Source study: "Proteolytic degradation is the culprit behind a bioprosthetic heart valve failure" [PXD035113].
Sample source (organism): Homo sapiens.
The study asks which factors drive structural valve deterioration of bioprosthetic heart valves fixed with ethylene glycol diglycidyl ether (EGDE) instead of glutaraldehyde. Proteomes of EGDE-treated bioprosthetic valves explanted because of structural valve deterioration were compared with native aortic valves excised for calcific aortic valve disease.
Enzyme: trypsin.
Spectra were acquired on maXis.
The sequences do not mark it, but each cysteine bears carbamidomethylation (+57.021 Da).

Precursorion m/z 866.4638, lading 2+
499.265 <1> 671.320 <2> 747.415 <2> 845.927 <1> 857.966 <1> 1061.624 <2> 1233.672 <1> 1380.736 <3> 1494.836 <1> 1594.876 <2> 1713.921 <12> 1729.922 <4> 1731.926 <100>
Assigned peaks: {"y9": 1061.624, "y11 +GD": 1233.672, "y12 +F": 1380.736, "y13²⁺ +L": 747.415, "y14 +T": 1594.876, "b4": 499.265, "b6 +GD": 671.320, "p-NH3²⁺": 857.966, "p": 1731.926}
Top hit: HTLFGDKLCTVATLR
Assignment confidence: 90%
Mods: only the fixed ones
Chemical formula: C76H126N22O22S
Matched intensity: 86%
Bond coverage: 5 of 14
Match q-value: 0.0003
Cleavage: one end was not made by the enzyme
Order not shown by the fragments: G5-D6, K7-R15